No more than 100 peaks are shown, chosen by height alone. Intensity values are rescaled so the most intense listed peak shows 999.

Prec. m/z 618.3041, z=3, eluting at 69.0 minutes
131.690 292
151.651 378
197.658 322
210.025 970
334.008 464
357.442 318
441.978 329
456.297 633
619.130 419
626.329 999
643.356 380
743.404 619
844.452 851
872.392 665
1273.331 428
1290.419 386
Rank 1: RSAVPDMDHTTGEPALR (90%)
Chemical formula: C76H125N25O27S; Precursor mass error: +0.4 ppm; Share of listed intensity explained: 45%; Cleavages seen: 5 of 16; Source protein: Uncharacterized protein (CHLRE_07g345850v5, A0A2K3DKX8); Position in protein: 123-139; Protein's organism: Chlamydomonas reinhardtii; Neutral mass: 1851.890 Da; Residues whose order the peaks leave open: R1-D6, M7-D8, T11-E13, P14-R17
Fragment assignments: 456.297 (y_4) | 743.404 (y_7) | 844.452 (y_8) | 626.329 (b_6) | 872.392 (b_8)

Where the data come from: Sample origin: Chlamydomonas reinhardtii. Proteins were digested with trypsin. Instrument = Q Exactive.